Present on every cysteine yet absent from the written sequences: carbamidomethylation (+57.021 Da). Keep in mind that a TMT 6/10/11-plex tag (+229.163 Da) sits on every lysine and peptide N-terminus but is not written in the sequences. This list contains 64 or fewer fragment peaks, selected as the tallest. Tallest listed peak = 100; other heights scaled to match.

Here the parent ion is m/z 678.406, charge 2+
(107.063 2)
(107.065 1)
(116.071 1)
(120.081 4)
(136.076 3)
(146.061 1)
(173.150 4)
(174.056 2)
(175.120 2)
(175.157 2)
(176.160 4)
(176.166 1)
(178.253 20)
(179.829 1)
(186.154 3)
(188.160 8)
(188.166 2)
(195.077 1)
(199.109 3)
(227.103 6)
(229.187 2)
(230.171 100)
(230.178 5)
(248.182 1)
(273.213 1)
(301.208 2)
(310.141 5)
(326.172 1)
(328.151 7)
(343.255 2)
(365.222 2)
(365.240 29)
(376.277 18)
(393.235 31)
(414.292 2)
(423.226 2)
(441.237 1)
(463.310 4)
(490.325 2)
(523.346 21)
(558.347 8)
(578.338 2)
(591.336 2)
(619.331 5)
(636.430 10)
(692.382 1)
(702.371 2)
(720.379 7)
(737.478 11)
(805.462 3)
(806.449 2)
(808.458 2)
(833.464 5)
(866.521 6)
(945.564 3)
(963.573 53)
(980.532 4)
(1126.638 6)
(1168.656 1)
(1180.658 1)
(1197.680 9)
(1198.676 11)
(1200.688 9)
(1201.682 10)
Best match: YPETLFK, firm, 99%
PTMs: only the fixed ones | Formula: C60[13C]8H104N10[15N]2O16 | Intensity explained: 70% | Bond coverage: 6 of 6 | Species: Desulfitobacterium hafniense | Neutral mass: 1354.797 Da
Assignments:
mz,ion
230.171,whole tag
963.573,y(6)
393.235,b(1)
365.240,a(1)
523.346,y(2)
376.277,y(1)
737.478,y(4)
636.430,y(3)
328.151,internal-PET
720.379,b(4)
866.521,y(5)
227.103,internal-PE
619.331,b(3)
833.464,b(5)
310.141,internal-PET-H2O
980.532,b(6)
120.081,imm(F)
199.109,internal-PE-CO
805.462,a(5)
136.076,imm(Y)
945.564,y(6)-H2O
702.371,b(4)-H2O
591.336,a(3)
441.237,internal-PETL
692.382,a(4)

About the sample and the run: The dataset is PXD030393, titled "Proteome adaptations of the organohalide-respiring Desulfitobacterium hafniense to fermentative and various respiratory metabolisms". Sample organism: Desulfitobacterium hafniense DCB-2. Sample conditions: strain: DCB-2; material: cells; extract: OFF-Gel peptide fraction; fraction: 06. The peptides come from proteins digested with trypsin. Fragmentation was carried out by HCD, with Orbitrap Fusion Lumos as the instrument.